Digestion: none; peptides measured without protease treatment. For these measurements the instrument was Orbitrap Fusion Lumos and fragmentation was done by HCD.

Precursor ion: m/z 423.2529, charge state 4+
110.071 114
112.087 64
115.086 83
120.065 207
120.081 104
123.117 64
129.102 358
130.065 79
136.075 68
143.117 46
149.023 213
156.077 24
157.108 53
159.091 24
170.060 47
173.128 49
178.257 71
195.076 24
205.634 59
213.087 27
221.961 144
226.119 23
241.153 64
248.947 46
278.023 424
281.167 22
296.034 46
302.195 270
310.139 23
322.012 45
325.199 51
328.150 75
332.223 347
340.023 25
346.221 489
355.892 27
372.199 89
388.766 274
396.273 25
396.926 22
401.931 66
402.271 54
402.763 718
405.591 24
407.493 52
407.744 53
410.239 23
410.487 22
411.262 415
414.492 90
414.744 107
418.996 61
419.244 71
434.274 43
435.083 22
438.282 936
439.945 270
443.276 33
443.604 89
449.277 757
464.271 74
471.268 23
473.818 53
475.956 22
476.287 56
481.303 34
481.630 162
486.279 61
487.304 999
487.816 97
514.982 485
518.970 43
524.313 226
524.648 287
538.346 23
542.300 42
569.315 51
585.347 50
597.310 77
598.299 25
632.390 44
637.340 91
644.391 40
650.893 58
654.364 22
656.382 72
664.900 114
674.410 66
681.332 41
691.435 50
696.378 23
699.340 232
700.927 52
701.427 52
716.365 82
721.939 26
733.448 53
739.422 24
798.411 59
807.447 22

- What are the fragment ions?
  120.065 = y1, 716.365 = y6, 205.634 = b3^2+, 481.303 = b4, 241.153 = b4^2+, 691.435 = b6, 346.221 = b6^2+, 402.763 = b7^2+, 438.282 = b8^2+, 487.816 = b9^2+, 411.262 = b11^3+, 449.277 = b12^3+, 721.939 = b13^2+, 481.630 = b13^3+, 524.313 = b14^3+, 328.150 = y3-17, 597.310 = y5-18, 598.299 = y5-17, 699.340 = y6-17, 798.411 = y7-17, 464.271 = b4-17, 281.167 = b5-17^2+, 674.410 = b6-17, 664.900 = b12-17^2+, 418.996 = p-17^4+, 226.119 = PQ internal, 325.199 = PRA internal, 372.199 = TRN internal, 471.268 = VTRN internal, 112.087 = Imm-R-17, 419.244 = p-17^4+ iso1, 524.648 = b14^3+ iso1

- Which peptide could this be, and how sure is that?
  RPRAPIIAVTRNPQT (high, 99%)

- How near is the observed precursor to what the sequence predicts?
  Theory gives m/z 423.2522; the error is then +1.6 ppm.